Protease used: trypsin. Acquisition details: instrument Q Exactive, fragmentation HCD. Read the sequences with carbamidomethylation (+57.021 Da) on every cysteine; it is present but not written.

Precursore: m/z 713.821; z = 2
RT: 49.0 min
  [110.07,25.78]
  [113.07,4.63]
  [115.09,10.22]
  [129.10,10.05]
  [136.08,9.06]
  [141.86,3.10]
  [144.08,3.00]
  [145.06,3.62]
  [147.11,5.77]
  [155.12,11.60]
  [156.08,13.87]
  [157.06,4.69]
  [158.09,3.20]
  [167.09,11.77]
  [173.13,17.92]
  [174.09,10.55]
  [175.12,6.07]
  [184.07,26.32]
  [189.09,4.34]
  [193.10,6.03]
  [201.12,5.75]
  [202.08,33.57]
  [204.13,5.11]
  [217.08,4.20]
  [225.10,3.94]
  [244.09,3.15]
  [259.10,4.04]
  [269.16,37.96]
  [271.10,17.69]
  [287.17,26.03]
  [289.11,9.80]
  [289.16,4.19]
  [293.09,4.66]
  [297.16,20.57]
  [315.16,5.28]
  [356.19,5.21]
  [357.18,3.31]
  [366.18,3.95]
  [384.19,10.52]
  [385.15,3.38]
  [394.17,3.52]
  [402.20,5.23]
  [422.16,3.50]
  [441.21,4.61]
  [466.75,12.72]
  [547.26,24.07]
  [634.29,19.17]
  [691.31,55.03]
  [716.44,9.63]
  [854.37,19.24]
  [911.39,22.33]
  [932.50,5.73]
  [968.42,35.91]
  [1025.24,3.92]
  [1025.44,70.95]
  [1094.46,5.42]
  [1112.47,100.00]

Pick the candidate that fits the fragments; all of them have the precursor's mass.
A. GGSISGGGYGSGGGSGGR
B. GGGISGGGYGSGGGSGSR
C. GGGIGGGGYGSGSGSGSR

A (GGSISGGGYGSGGGSGGR). Matched b and y ions by option: 13 for A, 1 for B and 1 for C.

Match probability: 99%
Explained peaks: y14 (1112.47); y13 (1025.44); y9 (691.31); y12 (968.42); b3 (202.08); b3-H2O (184.07); a4 (287.17); y7 (547.26); y11 (911.39); b4-H2O (297.16); y10 (854.37); y8 (634.29); internal-SI-CO (173.13); a3 (174.09); b5-H2O (384.19); Imm-Y (136.08); y1 (175.12); internal-SI (201.12); y14-H2O (1094.46); b4 (315.16); b5 (402.20); b6-H2O (441.21); y3 (289.16); internal-SGGG (259.10); internal-GS (145.06); y1-NH3 (158.09)